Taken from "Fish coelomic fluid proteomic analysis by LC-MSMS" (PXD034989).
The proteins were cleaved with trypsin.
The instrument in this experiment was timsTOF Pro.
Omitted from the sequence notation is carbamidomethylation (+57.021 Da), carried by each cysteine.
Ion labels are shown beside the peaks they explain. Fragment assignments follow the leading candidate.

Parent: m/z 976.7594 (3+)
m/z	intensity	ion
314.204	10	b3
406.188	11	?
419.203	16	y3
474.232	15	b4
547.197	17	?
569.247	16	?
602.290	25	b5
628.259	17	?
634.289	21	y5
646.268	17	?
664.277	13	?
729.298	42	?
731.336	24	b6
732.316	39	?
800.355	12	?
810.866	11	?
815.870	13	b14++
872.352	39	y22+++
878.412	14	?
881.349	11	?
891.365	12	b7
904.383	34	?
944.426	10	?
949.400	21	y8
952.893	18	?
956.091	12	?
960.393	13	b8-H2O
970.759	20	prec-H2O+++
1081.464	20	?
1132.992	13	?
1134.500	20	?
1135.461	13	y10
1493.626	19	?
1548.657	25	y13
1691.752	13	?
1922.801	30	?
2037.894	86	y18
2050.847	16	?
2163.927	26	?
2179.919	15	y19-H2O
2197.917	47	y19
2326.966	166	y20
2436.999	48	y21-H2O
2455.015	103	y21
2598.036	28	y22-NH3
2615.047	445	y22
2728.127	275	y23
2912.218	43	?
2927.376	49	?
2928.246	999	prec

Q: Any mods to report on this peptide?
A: Yes. Modification list: oxidation on M24.

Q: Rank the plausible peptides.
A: SILCQECSPYAAHLYDAEDANTPM(ox)R
ID confidence: 0.99
Alternatives: none
Further peaks fit a co-eluting peptide: DSSSSTVTLQGQNMQTEDTSVYYCAR (3+, m/z 976.77): y4 569.247, b7 664.277, y16 1922.801, y17 2050.847, y18 2163.927